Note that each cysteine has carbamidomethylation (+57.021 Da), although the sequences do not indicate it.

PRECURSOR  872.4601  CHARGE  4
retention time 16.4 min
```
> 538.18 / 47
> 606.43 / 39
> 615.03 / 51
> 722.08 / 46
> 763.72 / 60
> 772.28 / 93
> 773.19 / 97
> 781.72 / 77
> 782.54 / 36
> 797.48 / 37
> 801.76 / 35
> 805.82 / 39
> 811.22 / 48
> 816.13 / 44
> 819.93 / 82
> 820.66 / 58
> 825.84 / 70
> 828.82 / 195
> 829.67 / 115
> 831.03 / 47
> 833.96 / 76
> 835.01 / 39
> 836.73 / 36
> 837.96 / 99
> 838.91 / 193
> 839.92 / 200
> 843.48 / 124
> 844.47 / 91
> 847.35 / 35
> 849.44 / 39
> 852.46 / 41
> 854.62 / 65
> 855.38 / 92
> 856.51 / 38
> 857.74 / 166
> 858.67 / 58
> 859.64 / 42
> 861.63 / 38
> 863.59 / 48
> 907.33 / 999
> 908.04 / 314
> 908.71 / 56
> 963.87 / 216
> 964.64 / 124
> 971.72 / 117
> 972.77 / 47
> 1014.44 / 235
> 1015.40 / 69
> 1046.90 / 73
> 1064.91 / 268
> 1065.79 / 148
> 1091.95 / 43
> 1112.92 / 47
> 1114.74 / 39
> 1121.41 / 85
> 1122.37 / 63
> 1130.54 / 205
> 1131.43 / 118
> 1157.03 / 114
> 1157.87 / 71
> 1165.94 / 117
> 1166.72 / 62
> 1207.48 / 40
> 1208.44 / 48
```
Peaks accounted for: 837.96: b15²⁺; 907.33: y15²⁺; 963.87: y16²⁺; 1014.44: y17²⁺; 1064.91: y18²⁺; 1130.54: y19²⁺; 1165.94: y20²⁺
Top hit: KTIN[Deamidated]GDDLLWAMTTLGFEEYLEPLKLYLAK
Assignment confidence: low, 40%
Other possibilities: another sequence or form (low, 60%)
Measured neutral mass: 3485.811 Da

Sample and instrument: The sample was sourced from Chlamydomonas reinhardtii. The study asks how light perception is linked to qE photoprotection in Chlamydomonas reinhardtii, focusing on a CONSTANS (CrCO)/NF-Y transcription factor complex. Venus-3xFLAG-tagged CrCO was immunoprecipitated from complemented mutant cells and co-precipitating proteins such as NF-YB were identified by LC-MS/MS. Cells light-treated 1 h, disrupted by airbrush, Triton X-100 solubilized; FLAG (M2) immunoprecipitation, 3xFLAG peptide elution, SDS-PAGE, in-gel trypsin digestion; LC-MS/MS on Orbitrap Elite, Mascot search against C. reinhardtii v5.5. Experimental condition: material: cells; extract: anti-FLAG co-immunoprecipitate of CrCO-Venus-3xFLAG, in-gel digest. Digestion of the proteins employed trypsin. The data were collected using CID fragmentation. Fragment tolerance: 0.5 m/z.